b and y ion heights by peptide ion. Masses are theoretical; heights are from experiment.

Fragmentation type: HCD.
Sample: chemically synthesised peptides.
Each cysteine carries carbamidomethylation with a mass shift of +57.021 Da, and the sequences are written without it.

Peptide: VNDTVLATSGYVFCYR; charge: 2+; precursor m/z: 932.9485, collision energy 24
175.119 = 9 [y1]
214.119 = 7 [b2]
329.146 = 17 [b3]
338.182 = 8 [y2]
430.193 = 45 [b4]
498.213 = 18 [y3]
529.262 = 31 [b5]
642.346 = 16 [b6]
645.281 = 31 [y4]
713.383 = 15 [b7]
718.356 = 9 [y12^2]
744.350 = 22 [y5]
814.430 = 5 [b8]
901.463 = 4 [b9]
907.413 = 13 [y6]
964.435 = 55 [y7]
1051.467 = 61 [y8]
1121.547 = 4 [b11]
1152.514 = 100 [y9]
1220.616 = 6 [b12]
1223.551 = 97 [y10]
1336.635 = 96 [y11]
1435.704 = 16 [y12]
1536.752 = 4 [y13]
1651.778 = 3 [y14]

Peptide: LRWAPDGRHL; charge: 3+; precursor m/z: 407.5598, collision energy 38
132.102 = 22 [y1]
228.640 = 3 [b3^2]
241.645 = 29 [y4^2]
269.161 = 33 [y2]
270.192 = 100 [b2]
347.685 = 6 [y6^2]
370.198 = 6 [b6^2]
383.204 = 3 [y7^2]
425.262 = 4 [y3]
456.272 = 46 [b3]
476.759 = 10 [b8^2]
482.283 = 80 [y4]
527.309 = 58 [b4]
597.310 = 77 [y5]
694.363 = 36 [y6]
739.389 = 30 [b6]
765.400 = 1 [y7]
796.410 = 4 [b7]

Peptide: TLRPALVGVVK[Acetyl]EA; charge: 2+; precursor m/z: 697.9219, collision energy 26
219.098 = 11 [y2]
371.240 = 14 [b3]
389.203 = 46 [y3]
404.756 = 7 [b8^2]
454.290 = 13 [b9^2]
488.271 = 15 [y4]
503.824 = 9 [b10^2]
539.330 = 11 [b5]
588.877 = 42 [b11^2]
644.361 = 6 [y6]
652.414 = 11 [b6]
653.398 = 22 [b12^2]
743.430 = 4 [y7]
751.482 = 32 [b7]
808.504 = 13 [b8]
907.572 = 71 [b9]
1006.641 = 100 [b10]
1176.746 = 49 [b11]
1180.705 = 3 [y11]

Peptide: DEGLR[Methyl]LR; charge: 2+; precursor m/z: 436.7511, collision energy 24
175.119 = 7 [y1]
245.077 = 5 [b2]
288.203 = 1 [y2]
302.098 = 2 [b3]
314.716 = 28 [y5^2]
379.238 = 100 [y6^2]
585.299 = 2 [b5]
698.383 = 4 [b6]

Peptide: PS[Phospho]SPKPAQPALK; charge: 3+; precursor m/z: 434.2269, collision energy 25
147.113 = 33 [y1]
214.647 = 7 [y4^2]
260.197 = 7 [y2]
265.058 = 12 [b2]
289.123 = 31 [b5^2]
331.234 = 2 [y3]
337.649 = 13 [b6^2]
352.090 = 5 [b3]
362.721 = 100 [y7^2]
373.168 = 12 [b7^2]
426.769 = 3 [y8^2]
428.287 = 63 [y4]
437.197 = 28 [b8^2]
449.143 = 2 [b4]
475.295 = 16 [y9^2]
485.723 = 8 [b9^2]
518.811 = 33 [y10^2]
521.242 = 39 [b10^2]
556.345 = 9 [y5]
577.784 = 20 [b11^2]
602.310 = 16 [y11^2]
627.382 = 20 [y6]
724.435 = 65 [y7]
745.328 = 1 [b7]
852.530 = 2 [y8]
873.387 = 4 [b8]

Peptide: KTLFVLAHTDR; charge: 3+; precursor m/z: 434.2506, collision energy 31
175.119 = 35 [y1]
230.150 = 4 [b2]
264.630 = 41 [y4^2]
290.146 = 4 [y2]
300.148 = 16 [y5^2]
356.690 = 29 [y6^2]
391.194 = 47 [y3]
406.225 = 22 [y7^2]
479.759 = 38 [y8^2]
490.302 = 10 [b4]
528.253 = 68 [y4]
536.301 = 18 [y9^2]
586.825 = 11 [y10^2]
589.371 = 17 [b5]
599.290 = 100 [y5]
702.455 = 7 [b6]
712.374 = 95 [y6]
773.492 = 2 [b7]
811.442 = 56 [y7]
958.510 = 52 [y8]

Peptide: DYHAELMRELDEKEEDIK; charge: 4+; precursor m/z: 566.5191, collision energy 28
147.113 = 14 [y1]
260.197 = 55 [y2]
375.224 = 2 [y3]
381.206 = 2 [y6^2]
416.156 = 12 [b3]
445.727 = 24 [y7^2]
487.194 = 5 [b4]
504.266 = 2 [y4]
549.947 = 2 [y13^3]
573.256 = 4 [b9^2]
587.270 = 2 [b14^3]
616.236 = 2 [b5]
616.640 = 13 [y15^3]
629.798 = 5 [b10^2]
630.284 = 14 [b15^3]
633.309 = 10 [y5]
662.326 = 28 [y16^3]
668.627 = 100 [b16^3]
687.311 = 68 [b11^2]
729.320 = 2 [b6]
751.833 = 12 [b12^2]